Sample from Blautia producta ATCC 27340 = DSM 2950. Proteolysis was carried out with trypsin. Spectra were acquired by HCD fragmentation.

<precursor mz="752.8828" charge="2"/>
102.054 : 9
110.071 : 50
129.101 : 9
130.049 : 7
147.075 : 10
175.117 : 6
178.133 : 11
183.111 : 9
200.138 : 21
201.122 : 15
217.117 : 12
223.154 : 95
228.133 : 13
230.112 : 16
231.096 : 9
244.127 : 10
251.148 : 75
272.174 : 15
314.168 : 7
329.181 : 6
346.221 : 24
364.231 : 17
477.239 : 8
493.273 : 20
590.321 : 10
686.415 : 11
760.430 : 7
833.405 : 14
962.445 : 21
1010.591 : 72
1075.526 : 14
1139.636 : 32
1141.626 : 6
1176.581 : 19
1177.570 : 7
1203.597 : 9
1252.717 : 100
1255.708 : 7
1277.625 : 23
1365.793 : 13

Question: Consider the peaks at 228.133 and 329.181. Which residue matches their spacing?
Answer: A residue mass of 101.048, that of threonine (T), matches the observed gap of 101.048.

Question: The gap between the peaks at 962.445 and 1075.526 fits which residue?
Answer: Here the gap is 113.081, a match for leucine or isoleucine (L/I) with its residue mass of 113.084.

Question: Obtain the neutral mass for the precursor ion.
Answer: With 1.00728 as the proton mass, (m/z − 1.00728) × 2 = 1503.751 Da.

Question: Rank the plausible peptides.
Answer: NLTTLENEISQSR
Certainty: 99%

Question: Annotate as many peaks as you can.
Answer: {"imm(E)": 102.054, "y1": 175.117, "a2": 200.138, "b2": 228.133, "b3": 329.181, "y4": 477.239, "y5": 590.321, "y7": 833.405, "y8": 962.445, "y9": 1075.526, "y10": 1176.581, "y11": 1277.625}
Probable second peptide in the scan: HIIEPINPSITLR (2+), giving b2 251.148, b3 364.231, b4 493.273, y6 686.415, y9 1010.591, y10 1139.636, y11 1252.717, y12 1365.793